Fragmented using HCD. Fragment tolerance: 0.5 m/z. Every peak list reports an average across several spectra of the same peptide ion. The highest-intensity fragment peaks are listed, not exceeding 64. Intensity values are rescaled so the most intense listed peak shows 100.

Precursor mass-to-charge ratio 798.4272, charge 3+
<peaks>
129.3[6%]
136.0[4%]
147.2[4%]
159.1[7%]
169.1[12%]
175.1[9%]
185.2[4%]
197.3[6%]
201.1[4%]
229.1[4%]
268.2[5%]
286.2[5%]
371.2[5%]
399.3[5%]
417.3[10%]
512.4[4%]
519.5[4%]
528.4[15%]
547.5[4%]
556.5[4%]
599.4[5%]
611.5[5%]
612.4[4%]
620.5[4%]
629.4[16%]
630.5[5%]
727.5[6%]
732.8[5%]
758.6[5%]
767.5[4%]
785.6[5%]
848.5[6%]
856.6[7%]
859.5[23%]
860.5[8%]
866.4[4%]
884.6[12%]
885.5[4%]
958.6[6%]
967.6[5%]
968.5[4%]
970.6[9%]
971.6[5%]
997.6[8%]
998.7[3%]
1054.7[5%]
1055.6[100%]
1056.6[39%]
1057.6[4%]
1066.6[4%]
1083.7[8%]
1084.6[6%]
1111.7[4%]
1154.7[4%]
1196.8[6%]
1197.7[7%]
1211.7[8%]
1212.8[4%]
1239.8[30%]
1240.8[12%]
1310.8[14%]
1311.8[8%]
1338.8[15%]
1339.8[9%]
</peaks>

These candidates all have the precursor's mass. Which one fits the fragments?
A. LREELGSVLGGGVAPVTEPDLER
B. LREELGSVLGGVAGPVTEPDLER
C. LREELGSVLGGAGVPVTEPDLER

C (LREELGSVLGGAGVPVTEPDLER). The b and y ion matches total 20 for A, 20 for B and 23 for C.

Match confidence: 0.99
Identified fragments:
y1: 175.1
y2-H2O: 286.2
y3: 417.3
b4 or y9^2: 528.4
b11^2: 556.5
b13^2: 620.5
y5: 629.4
y5 M+1: 630.5
y6: 758.6
b7-H2O: 767.5
b7: 785.6
y17^2: 848.5
a8: 856.6
y7: 859.5
y7 M+1: 860.5
b8: 884.6
b8 M+1: 885.5
y8: 958.6
b9: 997.6
b9 M+1: 998.7
b10: 1054.7
y9: 1055.6
y9 M+1: 1056.6
b11: 1111.7
y10: 1154.7
y11: 1211.7
y11 M+1: 1212.8
b13: 1239.8
b13 M+1: 1240.8
a14: 1310.8
b14: 1338.8